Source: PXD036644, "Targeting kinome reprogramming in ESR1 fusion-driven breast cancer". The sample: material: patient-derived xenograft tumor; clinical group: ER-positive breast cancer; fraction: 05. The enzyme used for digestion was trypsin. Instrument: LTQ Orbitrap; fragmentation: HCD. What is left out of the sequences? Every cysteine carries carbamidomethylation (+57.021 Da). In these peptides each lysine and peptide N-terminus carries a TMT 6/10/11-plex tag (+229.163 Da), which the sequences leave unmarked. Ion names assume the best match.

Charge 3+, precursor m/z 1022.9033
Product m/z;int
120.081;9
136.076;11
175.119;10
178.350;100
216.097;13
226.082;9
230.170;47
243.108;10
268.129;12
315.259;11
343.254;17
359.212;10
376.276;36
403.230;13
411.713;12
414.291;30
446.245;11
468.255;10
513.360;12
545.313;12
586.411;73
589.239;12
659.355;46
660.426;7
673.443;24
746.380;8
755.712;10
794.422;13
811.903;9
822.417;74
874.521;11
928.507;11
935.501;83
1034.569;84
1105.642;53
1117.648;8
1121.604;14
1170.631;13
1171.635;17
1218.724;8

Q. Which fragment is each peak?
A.
| m/z | ion |
|---|---|
| 376.276 | y1 +K |
| 586.411 | y3 +PL |
| 673.443 | y4 +S |
| 1105.642 | y8 |
| 1218.724 | y9 +I |
| 359.212 | b1 +E |
| 446.245 | b2 +S |
| 545.313 | b3 +V |
| 659.355 | b4 +N |
| 822.417 | b5 +Y |
| 935.501 | b6 +L |
| 1034.569 | b7 +V |
| 1121.604 | b8 +S |
| 794.422 | a5 |
| 216.097 | int SQ |
| 243.108 | int QN |
| 120.081 | imm F |
| 136.076 | imm Y |
| 230.170 | tag ion |

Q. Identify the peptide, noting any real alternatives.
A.
1. ESVNYLVSQQNMLLIPTSFSPLK, probability 99%

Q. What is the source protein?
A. Protein NipSnap homolog 3A (NIPSNAP3A, Q9UFN0, Homo sapiens), residues 225 to 247.

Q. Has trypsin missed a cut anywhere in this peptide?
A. There are none.

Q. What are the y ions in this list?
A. y1, y3, y4, y8 and y9.